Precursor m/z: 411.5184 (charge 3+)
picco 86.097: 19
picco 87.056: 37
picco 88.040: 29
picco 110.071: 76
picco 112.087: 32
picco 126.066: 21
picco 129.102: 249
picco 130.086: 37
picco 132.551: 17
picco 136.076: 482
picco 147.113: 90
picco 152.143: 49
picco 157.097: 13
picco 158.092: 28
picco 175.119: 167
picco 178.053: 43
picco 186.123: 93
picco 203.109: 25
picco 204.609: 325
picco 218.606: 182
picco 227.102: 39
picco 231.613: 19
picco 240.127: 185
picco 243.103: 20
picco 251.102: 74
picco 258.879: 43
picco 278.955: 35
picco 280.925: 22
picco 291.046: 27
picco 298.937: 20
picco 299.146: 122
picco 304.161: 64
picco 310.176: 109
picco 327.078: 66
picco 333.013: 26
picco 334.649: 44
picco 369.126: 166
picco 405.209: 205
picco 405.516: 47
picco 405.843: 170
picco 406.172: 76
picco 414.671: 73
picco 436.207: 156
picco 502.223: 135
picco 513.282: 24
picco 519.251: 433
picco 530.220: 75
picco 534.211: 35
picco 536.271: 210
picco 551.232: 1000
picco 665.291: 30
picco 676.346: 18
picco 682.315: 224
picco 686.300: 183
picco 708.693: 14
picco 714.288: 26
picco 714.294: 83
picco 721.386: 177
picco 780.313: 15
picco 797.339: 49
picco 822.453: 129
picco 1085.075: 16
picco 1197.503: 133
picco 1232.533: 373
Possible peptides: {"(fo)-NRHDYNTER": "probable"}
Modified residues: formylation on the N-terminus
Molecular formula: C49H73N19O19
Calculated monoisotopic mass: 1231.5330 Da
Mass error: +0.3 ppm
Bonds covered: 7 of 8
Source protein: Small ribosomal subunit protein uS15 (rpsO, A5FJZ2)
Protein positions: 45-53
Protein's organism: Flavobacterium johnsoniae
Assigned peaks:
175.119: y1
304.161: y2
405.209: y3
203.109: y3++
519.251: y4
682.315: y5
797.339: y6
299.146: b2
436.207: b3
218.606: b3++
551.232: b4
714.294: b5
414.671: b6++
158.092: y1-NH3
502.223: y4-NH3
665.291: y5-NH3
780.313: y6-NH3
686.300: a5
405.516: parent-H2O+++
405.843: parent-NH3+++
1232.533: parent
87.056: imm. N
88.040: imm. D
110.071: imm. H
112.087: imm. R-NH3
136.076: imm. Y

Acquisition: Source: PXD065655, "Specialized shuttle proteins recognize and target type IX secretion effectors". Species of origin: Flavobacterium johnsoniae. Sample details: strain: CJ1827 (streptomycin-resistant derivative of ATCC 17061); material: cell lysate; medium: Casitone Yeast Extract (CYE); extract: anti-GFP co-immunoprecipitation after DSSO cross-linking. The peptides come from proteins digested with trypsin. MS/MS acquired on Q Exactive Plus. Peaks come from MaxQuant's processed lists, in which most multiply charged fragments are given as 1+.